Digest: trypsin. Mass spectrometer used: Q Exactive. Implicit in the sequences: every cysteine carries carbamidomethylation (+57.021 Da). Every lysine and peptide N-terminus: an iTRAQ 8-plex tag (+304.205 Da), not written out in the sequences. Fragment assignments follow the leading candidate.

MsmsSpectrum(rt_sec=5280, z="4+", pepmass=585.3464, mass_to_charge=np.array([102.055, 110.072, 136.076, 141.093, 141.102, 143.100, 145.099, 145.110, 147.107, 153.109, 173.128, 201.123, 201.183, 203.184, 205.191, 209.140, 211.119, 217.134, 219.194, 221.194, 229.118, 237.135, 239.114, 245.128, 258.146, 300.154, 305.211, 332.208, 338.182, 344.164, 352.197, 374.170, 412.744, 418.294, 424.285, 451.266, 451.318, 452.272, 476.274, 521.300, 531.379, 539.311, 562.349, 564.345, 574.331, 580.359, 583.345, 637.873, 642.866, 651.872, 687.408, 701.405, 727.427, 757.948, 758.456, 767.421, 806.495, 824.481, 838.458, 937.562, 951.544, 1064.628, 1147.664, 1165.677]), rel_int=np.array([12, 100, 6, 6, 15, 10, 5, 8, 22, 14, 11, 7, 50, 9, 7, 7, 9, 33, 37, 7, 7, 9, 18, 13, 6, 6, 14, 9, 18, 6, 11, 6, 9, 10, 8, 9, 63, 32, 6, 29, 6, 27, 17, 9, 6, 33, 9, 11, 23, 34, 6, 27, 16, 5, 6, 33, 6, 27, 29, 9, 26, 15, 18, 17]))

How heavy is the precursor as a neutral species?
Taking the proton mass 1.00728 off the m/z and then multiplying by 4 gives 2337.356 Da.

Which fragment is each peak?
102.055,imm(E)
110.072,imm(H)
173.128,int(SL-CO)
201.123,int(SL)
209.140,int(HV-CO)
211.119,int(TH-CO)
217.134,int(PF-CO)
229.118,int(LD)
237.135,int(HV)
239.114,int(TH)
245.128,int(PF)
300.154,int(LDA)
305.211,cleaved tag
338.182,int(THV)
352.197,int(ITH)
374.170,int(PFE)
412.744,y4++
424.285,a1
451.266,int(ITHV)
451.318,y1
521.300,b2-H2O
539.311,b2
562.349,y2-H2O
580.359,y2
637.873,y8++
642.866,b9-H2O++
651.872,b9++
701.405,b10++
727.427,y3
757.948,b11++
758.456,b11++ M+1
767.421,b4
824.481,y4
838.458,b5
937.562,y5
951.544,b6
1064.628,b7
1147.664,b8-H2O
1165.677,b8

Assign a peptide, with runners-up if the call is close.
#1 FSLDALITHVLPFEK	0.99

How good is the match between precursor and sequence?
Taking 585.3462 as the calculated m/z, the error equals +0.3 ppm.

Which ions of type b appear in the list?
b2, b4, b5, b6, b7, b8, b9, b10 and b11.

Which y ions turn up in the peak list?
y1, y2, y3, y4, y5 and y8.